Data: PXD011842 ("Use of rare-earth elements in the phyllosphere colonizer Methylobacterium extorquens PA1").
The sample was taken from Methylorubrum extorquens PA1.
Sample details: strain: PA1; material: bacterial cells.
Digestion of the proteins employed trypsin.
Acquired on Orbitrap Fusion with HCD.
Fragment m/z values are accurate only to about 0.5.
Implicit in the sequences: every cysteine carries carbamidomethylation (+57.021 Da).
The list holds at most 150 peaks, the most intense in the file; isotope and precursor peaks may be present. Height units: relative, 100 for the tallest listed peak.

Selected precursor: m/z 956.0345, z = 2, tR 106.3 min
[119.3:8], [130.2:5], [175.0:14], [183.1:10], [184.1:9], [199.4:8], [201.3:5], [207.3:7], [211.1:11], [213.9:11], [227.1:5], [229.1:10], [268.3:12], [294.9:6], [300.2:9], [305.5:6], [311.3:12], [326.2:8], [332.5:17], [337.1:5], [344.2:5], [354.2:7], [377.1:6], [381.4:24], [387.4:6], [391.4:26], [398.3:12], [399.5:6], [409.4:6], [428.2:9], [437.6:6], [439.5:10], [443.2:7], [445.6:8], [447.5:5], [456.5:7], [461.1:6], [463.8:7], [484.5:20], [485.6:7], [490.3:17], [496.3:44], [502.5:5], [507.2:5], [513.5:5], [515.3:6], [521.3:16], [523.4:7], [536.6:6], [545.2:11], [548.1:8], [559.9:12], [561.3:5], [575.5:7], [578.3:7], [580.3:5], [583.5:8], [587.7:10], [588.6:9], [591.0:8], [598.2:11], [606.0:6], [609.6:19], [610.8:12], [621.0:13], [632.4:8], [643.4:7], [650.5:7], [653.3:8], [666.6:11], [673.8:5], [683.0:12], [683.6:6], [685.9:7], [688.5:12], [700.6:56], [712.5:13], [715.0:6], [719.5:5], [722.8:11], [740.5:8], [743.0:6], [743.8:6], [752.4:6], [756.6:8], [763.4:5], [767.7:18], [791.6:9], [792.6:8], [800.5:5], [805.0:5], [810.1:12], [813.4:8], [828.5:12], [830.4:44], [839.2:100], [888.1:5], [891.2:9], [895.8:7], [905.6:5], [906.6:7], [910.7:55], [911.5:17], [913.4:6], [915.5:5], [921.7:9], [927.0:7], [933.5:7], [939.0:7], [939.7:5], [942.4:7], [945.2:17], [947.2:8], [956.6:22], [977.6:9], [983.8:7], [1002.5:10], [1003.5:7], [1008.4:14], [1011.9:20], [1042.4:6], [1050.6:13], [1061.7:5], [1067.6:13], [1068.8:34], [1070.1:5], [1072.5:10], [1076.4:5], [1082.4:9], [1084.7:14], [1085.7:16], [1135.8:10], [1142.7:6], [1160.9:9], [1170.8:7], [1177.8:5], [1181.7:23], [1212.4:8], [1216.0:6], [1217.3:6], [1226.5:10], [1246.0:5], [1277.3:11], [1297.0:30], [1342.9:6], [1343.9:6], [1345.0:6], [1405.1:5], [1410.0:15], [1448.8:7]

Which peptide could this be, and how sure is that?
SFPLGLDLGTPLPLVSER - confident, 99%

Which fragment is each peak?
175.0: y1 +R | 391.4: y3 +SE | 490.3: y4 +V | 700.6: y6 +PL | 813.4: y7 +L | 910.7: y8 +P | 1011.9: y9 +T | 1068.8: y10 +G | 1181.7: y11 +L | 1297.0: y12 +D | 1410.0: y13 +L | 839.2: y16^2 +PLG | 332.5: b3 +SFP | 445.6: b4 +L | 502.5: b5 +G | 683.6: y6-17 | 830.4: y16-18^2 | 484.5: b5-18 | 712.5: b7-18 | 983.8: b10-18 | 207.3: a2 | 485.6: b5-18 M+1

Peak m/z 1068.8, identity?
m/z 1068.8 is labelled y10, which refers to the last 10 residues (GTPLPLVSER), charge 1+.

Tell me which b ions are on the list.
b3, b4 and b5.